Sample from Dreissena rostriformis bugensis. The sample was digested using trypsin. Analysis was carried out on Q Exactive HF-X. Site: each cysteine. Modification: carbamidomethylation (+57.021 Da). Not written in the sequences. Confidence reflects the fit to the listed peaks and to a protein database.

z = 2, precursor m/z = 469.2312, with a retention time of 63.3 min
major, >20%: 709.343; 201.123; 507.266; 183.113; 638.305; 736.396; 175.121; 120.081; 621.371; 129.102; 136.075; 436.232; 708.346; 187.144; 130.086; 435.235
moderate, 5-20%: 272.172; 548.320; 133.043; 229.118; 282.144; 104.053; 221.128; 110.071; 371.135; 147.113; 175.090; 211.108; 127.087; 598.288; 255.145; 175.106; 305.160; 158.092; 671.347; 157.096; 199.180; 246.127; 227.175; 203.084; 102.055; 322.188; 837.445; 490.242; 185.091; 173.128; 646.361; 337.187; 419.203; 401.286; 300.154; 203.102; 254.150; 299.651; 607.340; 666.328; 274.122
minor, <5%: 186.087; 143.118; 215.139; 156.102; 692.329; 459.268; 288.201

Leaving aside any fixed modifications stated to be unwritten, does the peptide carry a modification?
No, there is none to report.

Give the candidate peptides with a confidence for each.
EVAMANFR
Match probability: 0.99

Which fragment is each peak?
{"102.055": "a1", "104.053": "imm M", "120.081": "imm F", "158.092": "y1-NH3", "175.090": "AM-CO internal", "175.121": "y1", "186.087": "AN internal", "201.123": "a2", "203.084": "AM internal", "211.108": "b2-H2O", "229.118": "b2", "274.122": "AMA internal", "282.144": "b3-H2O", "300.154": "b3", "305.160": "y2-NH3", "322.188": "y2", "419.203": "y3-NH3", "436.232": "y3", "490.242": "y4-NH3", "507.266": "y4", "638.305": "y5", "709.343": "y6"}

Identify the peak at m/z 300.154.
Peak m/z 300.154 -> b3: the first 3 residues (EVA), charge 1+.

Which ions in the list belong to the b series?
b2 and b3.